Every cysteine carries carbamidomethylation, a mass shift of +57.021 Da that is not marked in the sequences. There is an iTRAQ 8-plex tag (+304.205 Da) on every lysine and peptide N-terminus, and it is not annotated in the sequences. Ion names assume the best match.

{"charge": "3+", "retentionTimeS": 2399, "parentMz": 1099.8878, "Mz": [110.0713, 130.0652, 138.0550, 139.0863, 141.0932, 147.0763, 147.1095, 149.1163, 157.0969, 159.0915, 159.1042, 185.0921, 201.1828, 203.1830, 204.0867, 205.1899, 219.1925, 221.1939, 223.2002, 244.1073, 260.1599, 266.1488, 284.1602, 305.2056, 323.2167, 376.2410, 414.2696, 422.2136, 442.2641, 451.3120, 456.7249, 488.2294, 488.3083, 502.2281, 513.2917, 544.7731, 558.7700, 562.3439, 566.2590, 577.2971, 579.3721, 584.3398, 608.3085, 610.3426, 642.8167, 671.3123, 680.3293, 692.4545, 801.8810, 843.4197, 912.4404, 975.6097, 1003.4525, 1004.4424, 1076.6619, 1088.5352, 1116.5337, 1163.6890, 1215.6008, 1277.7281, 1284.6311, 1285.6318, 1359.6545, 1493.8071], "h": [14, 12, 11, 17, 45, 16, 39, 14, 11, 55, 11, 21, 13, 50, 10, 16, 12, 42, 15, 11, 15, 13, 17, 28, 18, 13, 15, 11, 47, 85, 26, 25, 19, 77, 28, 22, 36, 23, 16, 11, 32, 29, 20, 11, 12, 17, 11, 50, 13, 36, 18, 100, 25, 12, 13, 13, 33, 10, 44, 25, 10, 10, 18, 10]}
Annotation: 110.0713 is immonium H | 157.0969 is int PS-CO | 159.0915 is immonium W | 185.0921 is int PS | 244.1073 is int GW | 266.1488 is int PSV-H2O | 284.1602 is int PSV | 414.2696 is a1 | 422.2136 is b6^2+ | 442.2641 is b1 | 451.3120 is y1 | 488.3083 is y6^2+ | 502.2281 is b7^2+ | 558.7700 is b8^2+ | 562.3439 is y2-NH3 | 579.3721 is y2 | 584.3398 is b3 | 608.3085 is b9^2+ | 642.8167 is b10-H2O^2+ | 680.3293 is b11^2+ | 692.4545 is y3 | 801.8810 is b13^2+ | 843.4197 is b6 | 975.6097 is y6 | 1003.4525 is b7 | 1076.6619 is y7 | 1088.5352 is a8 | 1116.5337 is b8 | 1163.6890 is y8 | 1215.6008 is b9 | 1277.7281 is y10 | 1284.6311 is b10-H2O | 1285.6318 is y22^2+ | 1359.6545 is b11 | 1493.8071 is y12
Candidates:
- HAASGDCIVSGWGTTSEGGSTPSVLQK (confident, 99%)
Modified residues: only the fixed ones; Chemical formula: C126[13C]14H225N39[15N]2O48S; Monoisotopic mass: 3296.6557 Da; Mass error: -4.3 ppm; Share of listed intensity explained: 62%; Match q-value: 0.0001; Neutral mass: 3296.642 Da; Cleavage: one end was not made by the enzyme; Residues whose order the peaks leave open: S4-G5, S10-G11, W12-G13, S16-E17, P22-V24

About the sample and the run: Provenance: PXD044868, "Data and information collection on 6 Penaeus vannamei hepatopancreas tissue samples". organism=Penaeus vannamei. Experimental condition: material: hepatopancreas; treatment: white spot syndrome virus infection; time: 12 h post infection. Digestion protease: trypsin. Acquisition was done on Q Exactive HF.